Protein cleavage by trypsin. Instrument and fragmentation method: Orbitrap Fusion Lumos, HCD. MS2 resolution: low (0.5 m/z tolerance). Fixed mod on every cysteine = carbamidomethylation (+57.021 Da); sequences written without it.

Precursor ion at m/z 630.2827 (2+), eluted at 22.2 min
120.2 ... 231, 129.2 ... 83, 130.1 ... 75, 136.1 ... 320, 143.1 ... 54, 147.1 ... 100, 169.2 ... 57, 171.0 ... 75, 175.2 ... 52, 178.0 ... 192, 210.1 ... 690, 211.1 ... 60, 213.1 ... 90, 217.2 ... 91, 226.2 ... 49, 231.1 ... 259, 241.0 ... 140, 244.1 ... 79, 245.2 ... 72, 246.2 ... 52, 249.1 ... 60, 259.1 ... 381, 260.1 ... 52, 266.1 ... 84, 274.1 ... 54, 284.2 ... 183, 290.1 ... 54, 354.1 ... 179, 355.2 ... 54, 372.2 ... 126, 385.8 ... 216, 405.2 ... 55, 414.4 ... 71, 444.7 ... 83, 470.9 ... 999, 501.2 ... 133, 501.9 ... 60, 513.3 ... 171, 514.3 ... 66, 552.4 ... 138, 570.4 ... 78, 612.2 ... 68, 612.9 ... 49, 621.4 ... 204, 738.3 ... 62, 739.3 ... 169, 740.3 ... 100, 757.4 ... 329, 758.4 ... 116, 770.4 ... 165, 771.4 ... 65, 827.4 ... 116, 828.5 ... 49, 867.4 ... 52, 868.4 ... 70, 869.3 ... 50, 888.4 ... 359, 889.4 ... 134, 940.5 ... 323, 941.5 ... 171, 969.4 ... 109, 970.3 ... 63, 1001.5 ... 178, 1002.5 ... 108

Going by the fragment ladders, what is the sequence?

Since the precursor at m/z 630.2827 has charge 2+, its neutral mass is 1258.551 Da.

Reading from the C-terminal end, the y series starts at water plus a proton (19.018):
y1 147.1: +128.1 = K/Q
y2 284.2: +137.1 = H
y4 513.3: +229.1 = a gap consistent with D + N, or K/Q + T
y6 757.4: +244.1 = a gap consistent with D + E, or F + P, or L/I + M, or M(+15.99) + P
y7 888.4: +131.0 = M
y8 1001.5: +113.1 = L/I
Interval from the last y ion to the full peptide (MH+): 258.1 = perhaps E + E

b series, N-terminal end first, starting from the mass of a proton (1.007):
b2 259.1: +258.1 = perhaps E + E
b3 372.2: +113.1 = L/I

Putting the steps together: [gap 258.1]LM[gap 244.1][gap 229.1]H(K/Q). This is not a full sequence. Mass does not tell L from I, so L stands for either.

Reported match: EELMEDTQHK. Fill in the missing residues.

258.1 = EE (calculated 258.085)
244.1 = ED (calculated 244.070)
229.1 = TQ (calculated 229.106)
The whole peptide comes to 1258.550 Da, against 1258.551 measured.

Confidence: very strong
Explained peaks: 129.2: y1-H2O, 147.1: y1, 231.1: a2, 241.0: b2-H2O, 259.1: b2, 266.1: y2-H2O, 284.2: y2, 354.1: b3-H2O, 372.2: b3, 444.7: y7(2+), 501.2: y8(2+), 513.3: y4, 514.3: y4+i, 621.4: precursor-H2O(2+), 739.3: y6-H2O, 757.4: y6, 758.4: y6+i, 888.4: y7, 889.4: y7+i, 1001.5: y8, 1002.5: y8+i